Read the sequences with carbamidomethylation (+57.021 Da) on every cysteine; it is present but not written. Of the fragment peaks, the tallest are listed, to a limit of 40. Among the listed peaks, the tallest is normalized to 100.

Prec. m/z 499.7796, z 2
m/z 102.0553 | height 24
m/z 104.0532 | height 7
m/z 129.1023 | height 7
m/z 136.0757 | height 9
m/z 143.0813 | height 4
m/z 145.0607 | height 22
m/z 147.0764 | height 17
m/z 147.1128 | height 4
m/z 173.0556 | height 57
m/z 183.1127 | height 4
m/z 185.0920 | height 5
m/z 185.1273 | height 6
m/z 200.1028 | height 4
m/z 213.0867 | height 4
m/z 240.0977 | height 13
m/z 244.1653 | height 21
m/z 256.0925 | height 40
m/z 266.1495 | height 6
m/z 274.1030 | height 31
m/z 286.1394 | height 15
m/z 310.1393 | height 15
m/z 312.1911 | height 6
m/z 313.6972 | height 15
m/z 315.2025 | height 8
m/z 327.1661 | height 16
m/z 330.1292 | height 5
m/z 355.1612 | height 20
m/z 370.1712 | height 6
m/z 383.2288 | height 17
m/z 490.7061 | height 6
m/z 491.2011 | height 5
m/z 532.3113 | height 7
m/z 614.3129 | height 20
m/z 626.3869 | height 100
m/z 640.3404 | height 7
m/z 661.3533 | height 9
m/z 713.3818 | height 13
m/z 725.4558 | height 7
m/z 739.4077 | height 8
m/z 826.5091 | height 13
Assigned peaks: immonium E at 102.0553; y1-18 at 129.1023; a1 at 145.0607; y1 at 147.1128; b1 at 173.0556; internal LA at 185.1273; y2 at 244.1653; b2-18 at 256.0925; b2 at 274.1030; internal PTL at 312.1911; y6(2+) at 313.6972; y3 at 315.2025; b3-18 at 355.1612; internal PTLA at 383.2288; y6 at 626.3869; y7 at 725.4558; y8 at 826.5091
Proposed peptides:
1) (carb)-ETVPTLAPK (0.99)
Formula: C44H75N11O15
Precursor neutral mass: 997.545 Da
Residues the ladder does not order: P4-L6

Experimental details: Sample species: Homo sapiens. Sample details: material: cells; strain: 143B.TK- and its rho0 derivative (mixed); method: SILAC labelling, Q Exactive; silac mix: rho0 cells versus parental 143B.TK- cells. Cleaved with trypsin. Ion dissociation was performed by HCD.